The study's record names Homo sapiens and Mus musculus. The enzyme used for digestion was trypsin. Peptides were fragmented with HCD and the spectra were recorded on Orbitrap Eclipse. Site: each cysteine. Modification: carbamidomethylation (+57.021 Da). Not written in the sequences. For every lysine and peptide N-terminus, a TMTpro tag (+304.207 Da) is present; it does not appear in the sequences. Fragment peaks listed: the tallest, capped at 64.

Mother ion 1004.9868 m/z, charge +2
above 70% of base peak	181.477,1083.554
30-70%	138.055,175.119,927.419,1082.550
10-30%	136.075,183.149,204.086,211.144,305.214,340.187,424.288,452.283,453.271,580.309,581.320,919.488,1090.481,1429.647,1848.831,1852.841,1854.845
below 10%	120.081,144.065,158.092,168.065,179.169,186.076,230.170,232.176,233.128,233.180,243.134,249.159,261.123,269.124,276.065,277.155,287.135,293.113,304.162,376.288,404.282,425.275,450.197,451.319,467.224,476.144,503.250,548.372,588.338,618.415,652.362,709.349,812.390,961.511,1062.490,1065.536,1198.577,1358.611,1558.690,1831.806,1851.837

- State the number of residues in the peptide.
  Peptide length = 13 residues.

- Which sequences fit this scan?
  FEACN(+0.98)YPLELYER
How sure: 0.99
Runners-up: none close

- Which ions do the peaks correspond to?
  175.119 is y(1), 304.162 is y(2), 467.224 is y(3), 580.309 is y(4), 709.349 is y(5), 919.488 is y(7), 1082.550 is y(8), 452.283 is b(1), 581.320 is b(2), 652.362 is b(3), 812.390 is b(4), 927.419 is b(5), 1090.481 is b(6), 158.092 is y(1)-NH3, 287.135 is y(2)-NH3, 450.197 is y(3)-NH3, 424.288 is a(1), 1062.490 is a(6), 340.187 is int. PLE, 453.271 is int. PLEL, 476.144 is int. EACN(+0.98), 503.250 is int. YPLE, 120.081 is Imm-F, 136.075 is Imm-Y, 305.214 is whole tag

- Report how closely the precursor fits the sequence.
  Using the theoretical m/z of 1004.9859, one obtains an error of +0.9 ppm.

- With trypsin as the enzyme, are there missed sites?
  No site was missed.

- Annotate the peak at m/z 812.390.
  m/z 812.390 is labelled b(4), which refers to the first 4 residues (FEAC), charge 1+.

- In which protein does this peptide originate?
  Protein kinase C gamma type (PRKCG, P05129, Homo sapiens), residues 302 to 314; the same sequence is also encoded elsewhere (other genes: 1).